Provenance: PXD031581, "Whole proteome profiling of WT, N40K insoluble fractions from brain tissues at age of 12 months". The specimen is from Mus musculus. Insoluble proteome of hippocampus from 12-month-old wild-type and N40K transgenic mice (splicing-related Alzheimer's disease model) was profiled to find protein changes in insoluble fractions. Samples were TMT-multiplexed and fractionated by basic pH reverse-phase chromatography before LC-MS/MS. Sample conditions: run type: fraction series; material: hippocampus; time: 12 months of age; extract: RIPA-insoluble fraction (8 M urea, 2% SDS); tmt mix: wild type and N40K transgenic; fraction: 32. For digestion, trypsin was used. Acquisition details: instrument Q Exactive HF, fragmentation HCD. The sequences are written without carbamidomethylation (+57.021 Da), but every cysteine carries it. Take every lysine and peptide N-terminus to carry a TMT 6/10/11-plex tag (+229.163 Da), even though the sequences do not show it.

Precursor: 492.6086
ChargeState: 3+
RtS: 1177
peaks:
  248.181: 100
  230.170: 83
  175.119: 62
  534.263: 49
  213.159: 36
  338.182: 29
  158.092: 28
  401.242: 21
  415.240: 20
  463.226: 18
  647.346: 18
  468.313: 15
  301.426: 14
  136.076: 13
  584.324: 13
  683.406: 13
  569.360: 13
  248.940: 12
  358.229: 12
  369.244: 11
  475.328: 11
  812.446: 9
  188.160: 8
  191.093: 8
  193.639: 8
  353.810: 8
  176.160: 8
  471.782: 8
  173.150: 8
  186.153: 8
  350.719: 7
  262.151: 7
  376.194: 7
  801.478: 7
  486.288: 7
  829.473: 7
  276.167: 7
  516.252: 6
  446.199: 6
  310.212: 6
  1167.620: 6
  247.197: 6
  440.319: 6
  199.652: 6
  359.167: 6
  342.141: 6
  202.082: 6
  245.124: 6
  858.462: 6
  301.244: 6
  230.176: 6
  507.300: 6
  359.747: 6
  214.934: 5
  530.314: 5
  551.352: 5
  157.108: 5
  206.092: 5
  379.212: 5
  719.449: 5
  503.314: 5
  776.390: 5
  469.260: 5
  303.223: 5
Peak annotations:
m/z 157.108: y1-H2O
m/z 158.092: y1-NH3
m/z 175.119: y1
m/z 193.639: b1++
m/z 230.170: intact tag
m/z 245.124: y2-NH3
m/z 262.151: y2
m/z 350.719: b4++
m/z 359.167: y3-NH3
m/z 376.194: y3
m/z 415.240: b5++
m/z 446.199: y4-NH3
m/z 463.226: y4
m/z 468.313: b2-NH3
m/z 471.782: b6++
m/z 507.300: b7++
m/z 516.252: y5-H2O
m/z 534.263: y5
m/z 569.360: b3-NH3
m/z 647.346: y6
m/z 683.406: b4-NH3
m/z 776.390: y7
m/z 801.478: a5
m/z 812.446: b5-NH3
m/z 829.473: b5
Peptide: RVTNEIASNSR
Assignment confidence: firm, 99%
Modifications: only the fixed ones; Formula: C57[13C]4H107N20[15N]O21; Monoisotopic mass: 1474.8055 Da; Mass error: -1.0 ppm; Intensity explained: 48%; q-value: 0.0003; Protein's organism: Mus musculus; Precursor neutral mass: 1474.804 Da; Residues whose order the peaks leave open: V2-N4